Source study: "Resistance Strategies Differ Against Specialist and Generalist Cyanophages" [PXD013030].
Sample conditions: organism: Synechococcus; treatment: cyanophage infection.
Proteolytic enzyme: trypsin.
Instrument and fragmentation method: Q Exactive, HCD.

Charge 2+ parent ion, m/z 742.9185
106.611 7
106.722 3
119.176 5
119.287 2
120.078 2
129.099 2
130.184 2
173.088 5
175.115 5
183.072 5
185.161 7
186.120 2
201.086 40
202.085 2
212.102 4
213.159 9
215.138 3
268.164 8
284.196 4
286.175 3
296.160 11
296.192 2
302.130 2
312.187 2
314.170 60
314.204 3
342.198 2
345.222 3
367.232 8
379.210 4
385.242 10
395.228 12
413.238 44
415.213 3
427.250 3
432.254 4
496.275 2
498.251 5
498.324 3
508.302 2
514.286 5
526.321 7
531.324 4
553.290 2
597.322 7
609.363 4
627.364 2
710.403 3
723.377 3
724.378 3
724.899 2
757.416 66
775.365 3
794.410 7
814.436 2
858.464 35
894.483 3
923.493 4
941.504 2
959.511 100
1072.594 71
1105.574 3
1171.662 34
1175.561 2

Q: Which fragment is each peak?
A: 175.12 -> y1 +R | 345.22 -> y3 +AV | 432.25 -> y4 +S | 531.32 -> y5 +V | 757.42 -> y7 +PE | 379.21 -> y7(2+) | 858.46 -> y8 +T | 959.51 -> y9 +T | 1072.59 -> y10 +I | 1171.66 -> y11 +V | 201.09 -> b2 +EA | 314.17 -> b3 +I | 413.24 -> b4 +V | 526.32 -> b5 +I | 627.36 -> b6 +T | 941.50 -> y9-H2O | 296.16 -> b3-H2O | 395.23 -> b4-H2O | 609.36 -> b6-H2O | 710.40 -> b7-H2O | 173.09 -> a2 | 286.18 -> a3 | 385.24 -> a4 | 498.32 -> a5 | 213.16 -> internal IV | 215.14 -> internal IT | 284.20 -> internal AIV | 314.20 -> internal VIT

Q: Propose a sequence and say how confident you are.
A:
* EAIVITTPEVSAVR, probability 0.99

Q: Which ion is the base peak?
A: m/z 959.511 corresponds to y9, i.e. the last 9 residues (TTPEVSAVR), charge 1+.